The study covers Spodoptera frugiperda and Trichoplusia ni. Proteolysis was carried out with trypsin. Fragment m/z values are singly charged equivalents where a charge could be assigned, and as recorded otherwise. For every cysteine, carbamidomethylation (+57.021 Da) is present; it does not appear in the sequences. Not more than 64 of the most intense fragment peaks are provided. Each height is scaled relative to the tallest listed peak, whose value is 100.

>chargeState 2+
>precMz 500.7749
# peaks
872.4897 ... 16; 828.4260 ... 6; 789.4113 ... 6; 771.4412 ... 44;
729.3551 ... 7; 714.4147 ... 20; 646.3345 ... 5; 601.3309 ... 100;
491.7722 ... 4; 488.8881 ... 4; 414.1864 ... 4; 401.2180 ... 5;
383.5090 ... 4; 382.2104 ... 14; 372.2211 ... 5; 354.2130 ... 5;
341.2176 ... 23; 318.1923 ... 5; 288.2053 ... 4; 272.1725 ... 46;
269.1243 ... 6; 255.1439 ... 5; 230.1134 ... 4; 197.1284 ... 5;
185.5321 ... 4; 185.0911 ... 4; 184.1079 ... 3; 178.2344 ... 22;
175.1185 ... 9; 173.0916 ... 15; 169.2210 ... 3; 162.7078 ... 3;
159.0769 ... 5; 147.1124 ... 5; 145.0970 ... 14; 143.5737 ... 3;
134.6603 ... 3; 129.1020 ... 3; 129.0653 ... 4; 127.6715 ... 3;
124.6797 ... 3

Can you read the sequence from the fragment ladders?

The precursor ion (m/z 500.7749, charge 2+) has a neutral mass of 999.535 Da.

y ladder, starting at 19.018 for water plus a proton, read from the C-terminus:
y1 175.1185: +156.1007 = R
y2 272.1725: +97.0540 = P
y3 401.2180: +129.0455 = E
y5 601.3309: +200.1129 = tentatively L/I + S, or T + V, order unknown
y6 714.4147: +113.0838 = L/I
y7 771.4412: +57.0265 = G
y8 872.4897: +101.0485 = T
MH+ minus the last y ion: 128.05 = tentatively Q, or A + G, order unknown

Reading the b ions from the N-terminus, with a proton (1.007) as the start:
b ion 129.0653: +128.0580 = tentatively Q, or A + G, order unknown
b ion 230.1134: +101.0481 = T

Putting the steps together: <gap 128.0580>TGL<gap 200.1129>EPR. This is not a full sequence. Each L may be isoleucine.

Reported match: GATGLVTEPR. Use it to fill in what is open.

Gap 128.0580 -> GA (128.059)
Gap 200.1129 -> VT (200.116)
Total: 999.535 Da calculated, 999.535 Da from the precursor.

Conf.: near certain, 99%
Ion assignments:
b2	129.07
int(AT-CO)	145.10
int(TG)	159.08
int(AT)	173.09
y1	175.12
b3	230.11
y2-NH3	255.14
b4-H2O	269.12
y2	272.17
b5-H2O	382.21
y3	401.22
precursor-H2O^2	491.77
y5	601.33
y6	714.41
y7	771.44
y8	872.49